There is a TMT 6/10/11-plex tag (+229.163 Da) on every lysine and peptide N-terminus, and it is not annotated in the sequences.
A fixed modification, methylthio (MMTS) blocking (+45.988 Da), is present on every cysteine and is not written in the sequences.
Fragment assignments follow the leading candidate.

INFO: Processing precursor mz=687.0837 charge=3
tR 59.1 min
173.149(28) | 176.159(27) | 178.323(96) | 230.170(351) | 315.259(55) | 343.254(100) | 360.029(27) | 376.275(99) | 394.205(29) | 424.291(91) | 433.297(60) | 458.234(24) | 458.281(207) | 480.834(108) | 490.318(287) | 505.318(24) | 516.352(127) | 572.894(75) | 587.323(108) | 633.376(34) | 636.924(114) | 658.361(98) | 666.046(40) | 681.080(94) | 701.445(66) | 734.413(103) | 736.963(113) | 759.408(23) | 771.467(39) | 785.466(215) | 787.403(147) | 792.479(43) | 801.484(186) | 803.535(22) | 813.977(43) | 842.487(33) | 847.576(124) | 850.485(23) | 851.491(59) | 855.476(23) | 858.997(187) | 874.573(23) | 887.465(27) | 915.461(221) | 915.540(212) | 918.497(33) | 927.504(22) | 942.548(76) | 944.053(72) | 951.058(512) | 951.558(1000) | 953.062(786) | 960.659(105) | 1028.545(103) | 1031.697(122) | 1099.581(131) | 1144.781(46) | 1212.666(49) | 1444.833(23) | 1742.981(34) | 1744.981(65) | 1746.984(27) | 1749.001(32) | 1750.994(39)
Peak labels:
intact tag	230.170
a1	315.259
b1	343.254
y1	376.275
y4^2	424.291
y2	433.297
b2	458.281
y5^2	480.834
y3	490.318
y6^2	516.352
y7^2	572.894
b3	587.323
y8^2	636.924
b4	658.361
precursor-H2O^3	681.080
y9^2	701.445
y10^2	736.963
a5	759.408
b10^2	785.466
b5	787.403
y11-H2O^2	792.479
y11^2	801.484
b11^2	813.977
b12^2	842.487
y4	847.576
y12-NH3^2	850.485
y12^2	858.997
a6	887.465
b6	915.461
y5	960.659
b7	1028.545
y6	1031.697
b8	1099.581
y7	1144.781
b9	1212.666
Ranked matches: {"LDEAEQLALKGGK": "50%", "LDEAEQIALKGGK": "50%"}

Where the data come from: Sampled organism(s): Mus musculus. Recorded for this sample: strain: C57BL/6J; material: quadriceps muscle; extract: TiO2 phosphopeptide enrichment (acetyl-lysine flow-through); sex: female; mixed groups: young, aged, aged + Corylin, pooled reference. The protein sample was treated with trypsin for digestion. Acquisition was done on Orbitrap Fusion Lumos.